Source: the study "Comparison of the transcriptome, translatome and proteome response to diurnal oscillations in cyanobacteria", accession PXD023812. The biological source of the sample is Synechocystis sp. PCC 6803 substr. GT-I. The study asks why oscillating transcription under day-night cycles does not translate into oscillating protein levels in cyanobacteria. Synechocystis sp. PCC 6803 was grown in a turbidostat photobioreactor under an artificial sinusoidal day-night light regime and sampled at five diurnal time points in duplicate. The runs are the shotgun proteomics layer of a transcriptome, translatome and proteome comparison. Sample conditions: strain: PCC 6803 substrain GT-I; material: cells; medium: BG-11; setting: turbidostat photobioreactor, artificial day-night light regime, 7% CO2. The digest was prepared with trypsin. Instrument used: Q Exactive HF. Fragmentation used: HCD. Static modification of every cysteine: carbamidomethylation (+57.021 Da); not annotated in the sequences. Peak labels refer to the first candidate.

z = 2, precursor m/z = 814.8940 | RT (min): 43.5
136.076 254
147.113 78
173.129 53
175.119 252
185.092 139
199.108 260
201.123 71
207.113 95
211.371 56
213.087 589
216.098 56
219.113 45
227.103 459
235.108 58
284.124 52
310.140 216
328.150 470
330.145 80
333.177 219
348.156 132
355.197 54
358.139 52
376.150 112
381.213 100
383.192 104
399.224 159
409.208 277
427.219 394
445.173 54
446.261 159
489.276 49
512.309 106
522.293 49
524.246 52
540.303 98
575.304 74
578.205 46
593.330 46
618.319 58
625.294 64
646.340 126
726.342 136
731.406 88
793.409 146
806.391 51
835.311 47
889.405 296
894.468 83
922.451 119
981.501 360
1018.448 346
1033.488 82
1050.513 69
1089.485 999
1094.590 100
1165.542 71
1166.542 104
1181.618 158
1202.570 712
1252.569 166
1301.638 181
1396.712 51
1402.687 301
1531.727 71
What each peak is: 136.076 (Imm-Y) | 173.129 (internal TV-CO) | 175.119 (y1) | 199.108 (a2) | 201.123 (internal TV) | 207.113 (internal YA-CO) | 227.103 (b2) | 235.108 (internal YA) | 310.140 (b3-H2O) | 328.150 (b3) | 399.224 (a4) | 409.208 (b4-H2O) | 427.219 (b4) | 512.309 (a5) | 522.293 (b5-H2O) | 524.246 (y4) | 540.303 (b5) | 593.330 (b6-H2O) | 625.294 (y5) | 726.342 (y6) | 889.405 (y7) | 1018.448 (y8) | 1089.485 (y9) | 1202.570 (y10) | 1301.638 (y11) | 1402.687 (y12) | 1531.727 (y13)
Match: PETVIAEYTTYADR (0.99)
PTMs: none
Chemical formula: C72H109N17O26
Mass error: +0.3 ppm
Share of listed intensity explained: 61%
Bonds covered: 11 of 13
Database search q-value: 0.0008
From protein: Adenylosuccinate synthetase (purA, P73290)
Precursor neutral mass: 1627.773 Da
Residues whose order the peaks leave open: Y11-D13